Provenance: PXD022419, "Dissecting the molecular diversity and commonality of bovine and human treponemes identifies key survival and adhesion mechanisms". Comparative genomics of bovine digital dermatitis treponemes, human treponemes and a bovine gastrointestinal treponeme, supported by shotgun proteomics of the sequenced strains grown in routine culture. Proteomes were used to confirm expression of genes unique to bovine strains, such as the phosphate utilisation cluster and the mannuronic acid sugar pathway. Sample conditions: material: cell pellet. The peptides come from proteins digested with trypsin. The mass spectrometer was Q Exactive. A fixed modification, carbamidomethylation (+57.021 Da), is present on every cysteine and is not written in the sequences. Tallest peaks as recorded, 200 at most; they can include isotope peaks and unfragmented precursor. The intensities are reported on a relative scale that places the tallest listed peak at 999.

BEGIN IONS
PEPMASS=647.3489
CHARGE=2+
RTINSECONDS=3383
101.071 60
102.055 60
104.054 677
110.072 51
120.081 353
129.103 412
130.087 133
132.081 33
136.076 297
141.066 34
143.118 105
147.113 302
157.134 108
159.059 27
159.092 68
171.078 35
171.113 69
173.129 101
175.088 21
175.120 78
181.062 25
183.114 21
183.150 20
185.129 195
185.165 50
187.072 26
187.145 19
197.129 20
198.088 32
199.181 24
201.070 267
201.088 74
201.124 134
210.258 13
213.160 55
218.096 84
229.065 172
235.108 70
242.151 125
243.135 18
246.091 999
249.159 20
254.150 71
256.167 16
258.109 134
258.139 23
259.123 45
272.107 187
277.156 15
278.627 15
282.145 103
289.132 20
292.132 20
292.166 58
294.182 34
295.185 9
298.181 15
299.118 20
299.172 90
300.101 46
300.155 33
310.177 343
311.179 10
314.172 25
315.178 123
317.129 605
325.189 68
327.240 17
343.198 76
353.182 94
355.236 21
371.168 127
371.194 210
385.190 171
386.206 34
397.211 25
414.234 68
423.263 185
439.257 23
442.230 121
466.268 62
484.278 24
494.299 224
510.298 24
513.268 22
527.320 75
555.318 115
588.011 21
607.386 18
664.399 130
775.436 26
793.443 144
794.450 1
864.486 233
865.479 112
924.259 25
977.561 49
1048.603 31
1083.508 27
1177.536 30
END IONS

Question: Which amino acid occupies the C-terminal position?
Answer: It is lysine (K).

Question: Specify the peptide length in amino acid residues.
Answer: It has 12 residues.

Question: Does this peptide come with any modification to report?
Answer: No, there is none to report.

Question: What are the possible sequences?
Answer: MNALAEGIALYK
Match confidence: 99%

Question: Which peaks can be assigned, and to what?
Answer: 102.055 immonium E, 104.054 immonium M, 129.103 y1-H2O, 130.087 y1-NH3, 136.076 immonium Y, 143.118 int. GI-CO, 147.113 y1, 157.134 int. AL-CO, 171.113 int. GI, 185.129 int. AL, 187.072 int. EG, 201.088 int. AE, 218.096 a2, 229.065 b2-NH3, 242.151 int. GIA, 246.091 b2, 249.159 int. LY-CO, 256.167 int. ALA, 258.109 int. AEG, 277.156 int. LY, 282.145 int. EGI-H2O, 289.132 a3, 292.166 y2-H2O, 299.118 b3-H2O, 299.172 int. NAL, 300.101 b3-NH3, 300.155 int. EGI, 310.177 y2, 311.179 y2 M+1, 314.172 int. LAE, 317.129 b3, 355.236 int. GIAL, 371.194 int. LAEG, 423.263 y3, 494.299 y4, 607.386 y5, 664.399 y6, 775.436 y7-H2O, 793.443 y7, 794.450 y7 M+1, 864.486 y8, 977.561 y9, 1048.603 y10

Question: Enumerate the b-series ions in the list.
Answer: b2 and b3.

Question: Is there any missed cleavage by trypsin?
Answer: Count: 0.

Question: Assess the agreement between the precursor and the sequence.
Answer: Calculation gives m/z 647.3472, hence an error of +2.6 ppm.

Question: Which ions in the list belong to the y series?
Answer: y1, y2, y3, y4, y5, y6, y7, y8, y9 and y10.